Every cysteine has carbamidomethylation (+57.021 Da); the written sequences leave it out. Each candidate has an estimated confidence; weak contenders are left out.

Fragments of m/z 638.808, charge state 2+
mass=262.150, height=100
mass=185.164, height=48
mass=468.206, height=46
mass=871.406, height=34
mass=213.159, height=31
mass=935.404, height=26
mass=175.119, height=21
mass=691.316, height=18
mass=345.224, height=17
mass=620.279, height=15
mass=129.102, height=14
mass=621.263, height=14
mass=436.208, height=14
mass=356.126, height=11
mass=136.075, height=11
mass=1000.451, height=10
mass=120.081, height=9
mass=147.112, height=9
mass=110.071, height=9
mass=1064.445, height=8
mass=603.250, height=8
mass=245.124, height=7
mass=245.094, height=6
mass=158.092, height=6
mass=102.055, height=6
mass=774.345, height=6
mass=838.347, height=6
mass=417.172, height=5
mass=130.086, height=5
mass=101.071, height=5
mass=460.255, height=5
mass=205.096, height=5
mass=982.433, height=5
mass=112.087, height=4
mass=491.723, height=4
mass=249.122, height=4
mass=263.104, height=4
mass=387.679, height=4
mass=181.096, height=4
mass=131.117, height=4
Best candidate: VIEPM(+15.99)ACDGLR
Confidence: 0.90
Monoisotopic mass: 1275.5951 Da
Share of listed intensity explained: 58%
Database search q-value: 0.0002
From protein: Plasma membrane calcium-transporting ATPase 2 (Atp2b2, Q9R0K7)
Location: 615-625
Precursor neutral mass: 1275.601 Da
Order not shown by the fragments: V1-I2, G9-L10
What each peak is: {"102.055": "immonium E", "112.087": "immonium R-NH3", "158.092": "y1-NH3", "175.119": "y1", "185.164": "a2", "213.159": "b2", "245.094": "int. PM(+15.99)", "345.224": "y3", "436.208": "y8-CH4SO++", "460.255": "y4", "468.206": "y8++", "603.250": "y5-NH3", "620.279": "y5", "691.316": "y6", "838.347": "y7", "871.406": "y8-CH4SO", "935.404": "y8", "1000.451": "y9-CH4SO", "1064.445": "y9"}

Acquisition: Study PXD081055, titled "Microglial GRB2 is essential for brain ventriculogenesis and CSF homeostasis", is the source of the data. The biological source of the sample is Mus musculus. Sample details: material: whole brain; genotype: wild type (Grb2 fl/fl control). Digestion protease: trypsin. Tandem mass spectra were obtained on Q Exactive Plus by means of HCD fragmentation.